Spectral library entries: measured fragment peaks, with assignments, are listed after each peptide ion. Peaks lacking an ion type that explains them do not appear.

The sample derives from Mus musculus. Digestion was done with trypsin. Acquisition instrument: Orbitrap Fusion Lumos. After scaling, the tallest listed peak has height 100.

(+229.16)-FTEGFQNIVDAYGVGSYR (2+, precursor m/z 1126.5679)
120.081	21.3 = imm. F
136.076	26.9 = imm. Y
175.119	32.1 = y1
230.171	100.0 = cleaved tag
243.110	7.5 = internal-QN
292.130	7.4 = internal-AYG
349.244	22.5 = a1
377.239	25.6 = b1
407.156	6.7 = internal-DAYG
408.188	5.5 = y3-NH3
450.291	8.1 = a2
465.210	10.3 = y4-NH3
478.287	13.7 = b2
482.236	7.5 = y4
579.334	9.7 = a3
607.330	21.6 = b3
621.297	6.8 = y6-NH3
638.324	7.5 = y6
664.351	33.4 = b4
712.355	7.0 = y13-H2O++
783.424	18.2 = a5
801.387	6.5 = y7
811.419	21.0 = b5
872.427	67.5 = y8
911.480	6.6 = a6
939.480	8.3 = b6
1053.520	17.0 = b7
Match confidence: 0.99

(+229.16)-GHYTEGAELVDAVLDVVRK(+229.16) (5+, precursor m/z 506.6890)
136.076	14.1 = imm. Y
159.077	9.2 = internal-EG-CO
185.165	4.8 = internal-LV-CO
187.071	9.2 = internal-EG
201.087	3.1 = internal-AE
213.160	4.1 = internal-LV
215.103	8.1 = internal-VD
230.170	24.3 = cleaved tag
231.098	3.4 = internal-TE
270.109	2.6 = internal-TEG-H2O
286.140	8.7 = internal-VDA
287.192	2.5 = b1
288.119	7.3 = internal-TEG
294.161	10.8 = b3++
316.228	2.9 = y3++
328.188	4.2 = internal-LVD
335.680	19.9 = b4-H2O++
344.685	17.9 = b4++
365.761	31.7 = y4++
376.276	16.5 = y1
396.256	6.8 = a2
400.201	15.2 = b5-H2O++
409.206	15.9 = b5++
423.275	16.6 = y5++
424.251	32.2 = b2
428.712	22.5 = b6-H2O++
437.717	100.0 = b6++
464.230	6.4 = b7-H2O++
473.235	53.2 = b7++
479.816	48.5 = y6++
515.352	6.8 = y2-NH3
528.752	6.4 = b8-H2O++
529.351	24.5 = y7++
537.757	63.1 = b8++
559.320	6.1 = a3
564.869	43.5 = y8++
587.315	19.9 = b3
594.299	10.2 = b9++
613.378	3.6 = y9-H2O++
613.875	5.4 = y9-NH3++
614.419	8.4 = y3-NH3
622.383	93.4 = y9++
662.910	3.0 = y10-H2O++
671.918	11.5 = y10++
688.364	10.3 = b4
701.345	2.8 = b11++
713.487	2.9 = y4-NH3
828.515	8.0 = y5-NH3
845.540	5.2 = y5
874.424	8.4 = b6
917.466	3.0 = a7
941.606	2.5 = y6-NH3
945.463	13.3 = b7
958.625	4.5 = y6
1074.504	15.3 = b8
Match confidence: 0.99

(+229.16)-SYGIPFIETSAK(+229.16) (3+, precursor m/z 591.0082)
120.081	2.6 = imm. F
136.076	2.0 = imm. Y
161.092	1.8 = internal-TS-CO
171.077	2.1 = internal-TS-H2O
189.087	1.1 = internal-TS
215.140	2.6 = internal-IE-CO
217.134	17.5 = internal-PF-CO
230.171	18.0 = cleaved tag
243.135	3.7 = internal-IE
245.129	16.6 = internal-PF
289.208	1.3 = a1
317.203	6.1 = b1
358.214	3.6 = internal-IPF
376.277	30.7 = y1
447.314	32.4 = y2
452.272	2.8 = a2
480.267	6.9 = b2
487.256	2.2 = internal-PFIE
509.293	2.7 = a3
516.336	2.1 = y3-H2O
534.346	29.4 = y3
537.288	62.0 = b3
617.383	1.8 = y4-H2O
622.378	34.9 = a4
635.394	26.6 = y4
650.373	100.0 = b4
746.427	9.1 = y5-H2O
764.437	17.5 = y5
859.510	2.7 = y6-H2O
866.499	13.0 = a6
877.521	4.0 = y6
894.494	32.1 = b6
979.584	1.1 = a7
1007.578	1.9 = b7
1024.591	1.2 = y7
Match confidence: 0.99

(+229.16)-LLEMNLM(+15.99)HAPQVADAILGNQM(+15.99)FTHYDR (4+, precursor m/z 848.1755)
120.081	32.4 = imm. F
136.076	22.0 = imm. Y
175.119	100.0 = y1
230.171	71.7 = cleaved tag
258.109	16.0 = internal-ADA
286.140	24.3 = internal-VAD
290.146	17.9 = y2
295.638	20.9 = y4++
315.260	15.2 = a1
325.188	76.9 = internal-PQV
343.255	69.6 = b1
357.177	17.6 = internal-VADA
396.224	29.2 = internal-APQV
453.210	53.6 = y3
456.339	37.8 = b2
511.252	50.1 = internal-PQVAD
557.387	18.7 = a3
582.291	22.1 = internal-PQVADA
585.382	86.9 = b3
590.268	46.1 = y4
614.325	22.5 = b8++
614.828	28.2 = b8++ isotope
649.844	56.2 = b9++
691.320	28.2 = y5
716.421	20.6 = b4
762.398	36.7 = b11++
811.932	19.3 = b12++
830.467	66.8 = b5
838.385	44.3 = y6
904.966	26.5 = b14++
905.464	43.3 = b14++ isotope
915.554	17.1 = a6
921.425	27.1 = y7-CH4SO
943.547	51.9 = b6
1026.587	47.6 = b7-CH4SO
1027.590	55.4 = b7-CH4SO isotope
1090.584	39.6 = b7
1163.641	18.8 = b8-CH4SO
1220.544	36.0 = y10-CH4SO
1227.643	21.0 = b8
1284.542	20.0 = y10
1298.683	24.8 = b9
1299.677	27.9 = b9 isotope
1333.628	23.5 = y11-CH4SO
1334.627	30.2 = y11-CH4SO isotope
Match confidence: 0.99

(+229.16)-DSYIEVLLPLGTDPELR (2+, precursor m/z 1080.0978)
136.076	8.1 = imm. Y
158.092	10.4 = y1-NH3
175.119	28.7 = y1
199.108	11.5 = internal-PE-CO
227.103	16.0 = internal-PE
230.170	24.5 = cleaved tag
288.203	55.3 = y2
345.197	26.5 = b1
432.229	28.1 = b2
484.240	11.3 = internal-PLGTD
514.299	100.0 = y4
567.297	18.5 = a3
577.285	7.6 = b3-H2O
595.293	27.2 = b3
708.376	22.9 = b4
837.418	54.9 = b5
936.489	25.9 = b6
1049.573	10.3 = b7
1050.570	11.2 = b7 isotope
Match confidence: 0.99